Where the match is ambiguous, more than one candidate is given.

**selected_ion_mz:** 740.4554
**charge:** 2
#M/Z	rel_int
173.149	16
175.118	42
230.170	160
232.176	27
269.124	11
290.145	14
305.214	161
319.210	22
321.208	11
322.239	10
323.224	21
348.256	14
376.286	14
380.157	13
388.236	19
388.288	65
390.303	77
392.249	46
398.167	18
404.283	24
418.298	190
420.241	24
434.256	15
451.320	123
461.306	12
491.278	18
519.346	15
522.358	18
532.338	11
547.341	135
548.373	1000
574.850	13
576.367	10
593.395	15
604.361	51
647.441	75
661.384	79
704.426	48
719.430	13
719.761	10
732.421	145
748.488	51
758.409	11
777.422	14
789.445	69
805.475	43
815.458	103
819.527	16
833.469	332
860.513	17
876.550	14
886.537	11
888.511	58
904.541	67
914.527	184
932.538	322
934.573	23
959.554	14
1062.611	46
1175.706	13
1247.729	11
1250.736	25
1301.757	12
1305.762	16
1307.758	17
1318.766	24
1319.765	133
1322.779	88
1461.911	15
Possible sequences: {"(+304.21)-LEGGATVPK(+304.21)": "99%"}
Formula: C54[13C]14H116N12[15N]4O19; Bond coverage: 8 of 8; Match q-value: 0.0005; Protein match: F-actin-uncapping protein LRRC16A (Carmil1, Q6EDY6); Residues: 1207-1215; Taxon: Mus musculus; Measured neutral mass: 1478.896 Da; Order not fixed by the main ion series: none
Interpreted peaks: 451.320 (y1) | 548.373 (y2) | 647.441 (y3) | 748.488 (y4) | 819.527 (y5) | 876.550 (y6) | 1062.611 (y8) | 418.298 (b1) | 547.341 (b2) | 604.361 (b3) | 661.384 (b4) | 732.421 (b5) | 833.469 (b6) | 932.538 (b7) | 815.458 (b6-H2O) | 914.527 (b7-H2O) | 390.303 (a1) | 519.346 (a2) | 576.367 (a3) | 704.426 (a5) | 805.475 (a6) | 904.541 (a7) | 305.214 (whole tag)

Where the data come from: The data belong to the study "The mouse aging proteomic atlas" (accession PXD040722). Source organism: Mus musculus. The sample: strain: C57BL/6J; genotype: wild type; mixed in run: ages 6, 15, 24 and 30 months. Digestion of the proteins employed trypsin. Measured on Orbitrap Fusion Lumos.